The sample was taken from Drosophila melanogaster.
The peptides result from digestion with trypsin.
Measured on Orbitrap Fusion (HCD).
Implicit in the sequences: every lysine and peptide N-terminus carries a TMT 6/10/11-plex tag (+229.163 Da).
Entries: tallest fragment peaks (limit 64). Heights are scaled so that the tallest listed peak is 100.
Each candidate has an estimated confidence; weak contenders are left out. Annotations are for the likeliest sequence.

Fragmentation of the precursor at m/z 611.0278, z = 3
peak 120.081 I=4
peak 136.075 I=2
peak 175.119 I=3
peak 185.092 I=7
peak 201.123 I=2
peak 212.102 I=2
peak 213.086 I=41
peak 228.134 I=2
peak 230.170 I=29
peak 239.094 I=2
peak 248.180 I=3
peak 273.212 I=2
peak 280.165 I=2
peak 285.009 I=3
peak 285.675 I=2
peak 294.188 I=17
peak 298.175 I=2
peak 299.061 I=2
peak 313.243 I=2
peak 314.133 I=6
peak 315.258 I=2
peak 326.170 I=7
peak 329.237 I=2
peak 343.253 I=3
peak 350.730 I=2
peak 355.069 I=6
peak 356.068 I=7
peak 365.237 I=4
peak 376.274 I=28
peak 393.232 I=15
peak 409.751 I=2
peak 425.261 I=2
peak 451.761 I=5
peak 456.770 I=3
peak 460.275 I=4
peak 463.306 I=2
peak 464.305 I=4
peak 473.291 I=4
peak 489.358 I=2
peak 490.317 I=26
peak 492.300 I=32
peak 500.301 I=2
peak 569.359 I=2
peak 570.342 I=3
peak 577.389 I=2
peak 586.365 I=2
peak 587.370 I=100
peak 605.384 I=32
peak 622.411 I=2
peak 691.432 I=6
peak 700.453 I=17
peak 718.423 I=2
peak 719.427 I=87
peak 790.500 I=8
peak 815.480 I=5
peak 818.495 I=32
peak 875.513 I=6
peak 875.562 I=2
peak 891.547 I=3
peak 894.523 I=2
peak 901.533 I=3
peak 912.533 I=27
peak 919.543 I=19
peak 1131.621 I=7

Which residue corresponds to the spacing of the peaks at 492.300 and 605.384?
The peaks are 113.084 apart, matching leucine or isoleucine (L/I) with residue mass 113.084.

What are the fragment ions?
ion	m/z
y1+	376.274
y2+	490.317
y3+	587.370
y3++	294.188
y4+	700.453
y4++	350.730
y5+	815.480
y6+	912.533
y6++	456.770
b1+	393.232
b2+	492.300
b3+	605.384
b4+	719.427
b5+	818.495
b6+	919.543
b8+	1131.621
y2-NH3+	473.291
y3-H2O+	569.359
y3-NH3+	570.342
y3-NH3++	285.675
y6-H2O+	894.523
b6-H2O+	901.533
a1+	365.237
a2+	464.305
a3+	577.389
a4+	691.432
a5+	790.500
a6+	891.547
internal-PD-CO	185.092
internal-VT	201.123
internal-PN	212.102
internal-PD	213.086
internal-LN	228.134
internal-VTP-H2O	280.165
internal-VTP	298.175
internal-TPD	314.133
internal-PDL	326.170
imm Y	136.075
whole tag	230.170

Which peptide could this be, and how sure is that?
YVLNVTPDLPNK
Confidence in the match: firm, 99%

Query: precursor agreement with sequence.
Using the theoretical m/z of 611.0292, one obtains an error of -2.2 ppm.

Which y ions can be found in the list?
y1, y2, y3, y4, y5 and y6.